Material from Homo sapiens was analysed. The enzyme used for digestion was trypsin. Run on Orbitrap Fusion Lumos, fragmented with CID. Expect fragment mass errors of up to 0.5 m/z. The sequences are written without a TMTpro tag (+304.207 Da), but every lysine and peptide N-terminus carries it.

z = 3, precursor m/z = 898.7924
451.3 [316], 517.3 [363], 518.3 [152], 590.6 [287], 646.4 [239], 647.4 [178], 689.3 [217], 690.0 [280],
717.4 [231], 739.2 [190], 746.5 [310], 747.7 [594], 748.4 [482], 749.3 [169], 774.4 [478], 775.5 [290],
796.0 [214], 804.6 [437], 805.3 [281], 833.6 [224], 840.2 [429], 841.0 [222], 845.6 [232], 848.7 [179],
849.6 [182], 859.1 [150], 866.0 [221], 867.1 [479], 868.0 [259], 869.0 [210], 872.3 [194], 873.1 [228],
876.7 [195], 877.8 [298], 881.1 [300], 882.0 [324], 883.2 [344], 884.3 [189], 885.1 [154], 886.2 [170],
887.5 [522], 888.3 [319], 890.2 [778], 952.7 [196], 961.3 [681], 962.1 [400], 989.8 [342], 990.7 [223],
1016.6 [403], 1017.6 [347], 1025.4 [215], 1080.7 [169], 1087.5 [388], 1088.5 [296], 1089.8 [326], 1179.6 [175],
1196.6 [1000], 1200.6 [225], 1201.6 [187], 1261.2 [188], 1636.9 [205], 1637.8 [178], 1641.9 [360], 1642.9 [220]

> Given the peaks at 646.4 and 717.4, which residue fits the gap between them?
That is a gap of 71.0, so it matches alanine (A) (residue mass 71.0).

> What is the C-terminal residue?
R = arginine.

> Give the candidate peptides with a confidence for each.
LQTVTGSGMSEVIANQGAENVER
Conf.: near certain

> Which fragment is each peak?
{"1196.6": "b21++", "961.3": "b16++", "747.7": "b12++", "774.4": "y7", "804.6": "b13++", "840.2": "b14++", "1016.6": "y9", "1087.5": "y10", "517.3": "y4", "989.8": "b17++", "1089.8": "b19++", "746.5": "b4", "1088.5": "y10 M+1", "775.5": "y7 M+1", "646.4": "y5", "717.4": "y6", "1200.6": "y11", "1025.4": "b18++", "1201.6": "y11 M+1", "1179.6": "b9", "1080.7": "b19-H2O++", "518.3": "y4 M+1"}

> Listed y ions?
y4, y5, y6, y7, y9, y10 and y11.